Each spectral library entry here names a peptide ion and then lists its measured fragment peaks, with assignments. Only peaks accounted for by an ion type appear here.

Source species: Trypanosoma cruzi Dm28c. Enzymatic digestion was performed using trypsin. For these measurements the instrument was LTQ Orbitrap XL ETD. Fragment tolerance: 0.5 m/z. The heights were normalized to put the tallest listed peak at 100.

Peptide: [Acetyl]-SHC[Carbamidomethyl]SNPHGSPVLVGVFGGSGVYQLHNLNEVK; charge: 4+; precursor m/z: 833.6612
503.84 15 b(9)^2
552.41 11 b(10)^2
601.90 67 b(11)^2
658.43 71 b(12)^2
716.48 13 y(6)
736.62 74 b(14)^2
786.06 47 b(15)^2
808.08 59 y(15)^2
853.52 19 y(7)
854.48 12 y(7) 13C
859.52 19 b(16)^2
881.58 78 y(16)^2
959.73 100 y(18)^2
988.35 14 b(9)-H2O or b(20)^2
1006.45 13 b(9)
1009.12 43 y(19)^2
1065.73 18 y(20)^2
1094.51 12 y(9)
1163.83 19 y(22)^2
Chance of being right: 0.99

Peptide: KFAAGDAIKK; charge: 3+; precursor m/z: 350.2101
276.15 21 b(2)
288.18 33 y(5)^2
295.76 22 b(6)^2
387.32 34 y(8)^2
459.34 23 y(4)
460.79 100 y(9)^2
702.39 19 y(7)
Chance of being right: 0.99

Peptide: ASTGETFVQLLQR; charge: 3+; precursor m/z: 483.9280
175.04 11 y(1)
303.14 38 y(2)
378.93 50 y(6)^2
388.43 7 b(8)-H2O^2
397.11 25 b(8)^2
416.23 100 y(3)
417.26 15 y(3) 13C
428.18 16 b(5)-H2O
446.27 14 b(5)
452.31 25 y(7)^2 or b(9)-H2O^2
502.94 19 y(8)^2
517.81 31 b(10)^2
529.29 68 y(4)
530.37 19 y(4) 13C
574.57 19 b(11)^2
646.48 32 y(11)^2
657.37 40 y(5)
694.28 14 b(7)
756.46 9 y(6)
793.42 9 b(8)
921.37 15 b(9)
Chance of being right: 0.99

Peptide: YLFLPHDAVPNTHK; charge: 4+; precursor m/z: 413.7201
120.13 2 imm. F
249.12 34 a(2)
277.18 14 b(2)
298.84 10 y(5)^2
372.76 12 y(10)^3
385.28 3 y(3)
459.47 100 y(12)^3
470.37 41 b(8)-H2O^2
519.36 25 b(4)-H2O
520.21 2 b(4)-H2O 13C
549.55 9 y(10)-H2O^2
558.45 75 y(10)^2
596.36 16 y(5)
597.30 5 y(5) 13C
615.15 9 y(11)^2
Chance of being right: 0.99

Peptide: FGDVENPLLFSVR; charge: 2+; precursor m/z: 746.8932
320.14 15 b(3)
361.33 24 y(3)
391.30 19 a(4)
473.37 14 y(8)^2
508.33 54 y(4)
509.38 9 y(4) 13C
520.22 6 a(5)
548.24 16 b(5)
621.54 19 y(5)
644.36 9 b(6)-H2O
645.32 26 b(6)-NH3
646.23 4 b(6)-NH3 13C
662.44 13 b(6)
831.56 100 y(7)
832.51 38 y(7) 13C
872.56 7 b(8)
945.57 72 y(8)
946.62 18 y(8) 13C
967.67 7 b(9)-H2O
985.64 28 b(9)
986.62 6 b(9) 13C
1074.66 49 y(9)
1075.73 18 y(9) 13C
1132.67 13 b(10)
Chance of being right: 0.99

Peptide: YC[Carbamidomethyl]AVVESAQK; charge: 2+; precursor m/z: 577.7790
324.08 27 b(2)
331.13 6 y(6)^2
395.10 31 b(3)
396.10 5 b(3) 13C
433.27 18 y(4)
466.18 14 a(4)
494.20 23 b(4)
495.25 7 b(4) 13C
496.35 13 y(9)^2
544.35 18 y(5)-H2O
593.29 5 b(5)
661.36 81 y(6)
662.35 24 y(6) 13C
722.34 6 b(6)
760.34 48 y(7)
761.44 15 y(7) 13C
831.46 100 y(8)
832.40 33 y(8) 13C
Chance of being right: 0.99